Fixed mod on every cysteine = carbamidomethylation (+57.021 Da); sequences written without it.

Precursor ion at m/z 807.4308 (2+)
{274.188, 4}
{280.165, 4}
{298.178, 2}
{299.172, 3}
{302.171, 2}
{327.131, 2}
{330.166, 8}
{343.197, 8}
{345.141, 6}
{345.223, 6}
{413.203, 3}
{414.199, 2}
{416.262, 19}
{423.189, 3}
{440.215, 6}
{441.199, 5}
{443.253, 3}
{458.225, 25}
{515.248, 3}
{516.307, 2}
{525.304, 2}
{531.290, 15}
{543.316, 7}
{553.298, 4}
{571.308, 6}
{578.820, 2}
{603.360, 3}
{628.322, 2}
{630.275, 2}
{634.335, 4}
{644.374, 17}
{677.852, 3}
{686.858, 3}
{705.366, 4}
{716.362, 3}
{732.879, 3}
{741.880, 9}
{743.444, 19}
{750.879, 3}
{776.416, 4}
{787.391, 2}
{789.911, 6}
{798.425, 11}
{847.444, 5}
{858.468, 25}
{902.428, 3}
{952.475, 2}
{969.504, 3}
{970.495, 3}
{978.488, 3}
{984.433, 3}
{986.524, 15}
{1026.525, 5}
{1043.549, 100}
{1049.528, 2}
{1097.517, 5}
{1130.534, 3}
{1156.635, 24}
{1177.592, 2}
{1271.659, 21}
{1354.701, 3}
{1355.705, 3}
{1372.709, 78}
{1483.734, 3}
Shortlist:
#1 IQTDIGQDVIDAAVR (prob. 99%)
Modifications: none
Molecular formula: C68H116N20O25
Monoisotopic mass: 1612.8420 Da
Share of listed intensity explained: 85%
Bonds covered: 13 of 14
Protein: Protein GrpE (grpE, A0A7Y4IFI6)
Neutral mass: 1612.847 Da
Residues the ladder does not order: V14-R15
Marked peaks: y2 274.188, IGQ internal 299.172, QTD-H2O internal 327.131, TDI internal 330.166, b3 343.197, QTD internal 345.141, y3 345.223, DIGQ internal 414.199, y4 416.262, b4-H2O 440.215, b4-NH3 441.199, b4 458.225, y5 531.290, a5 543.316, b5-H2O 553.298, b5 571.308, y11 2+ 578.820, y6 644.374, y13-H2O 2+ 677.852, y13 2+ 686.858, y14-H2O 2+ 741.880, y7 743.444, y14 2+ 750.879, prec-H2O 2+ 798.425, y8 858.468, b9-H2O 952.475, y9-NH3 969.504, y9 986.524, y10-NH3 1026.525, y10 1043.549, y11 1156.635, y12 1271.659, y13-H2O 1354.701, y13-H2O M+1 1355.705, y13 1372.709, y14-NH3 1483.734

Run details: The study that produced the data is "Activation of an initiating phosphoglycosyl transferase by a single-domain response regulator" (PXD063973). organism=Myxococcus xanthus DK 1622. Conditions of this sample: strain: DK1622 background; material: cells. Protease: trypsin. Data were collected with HCD fragmentation on Orbitrap Exploris 480.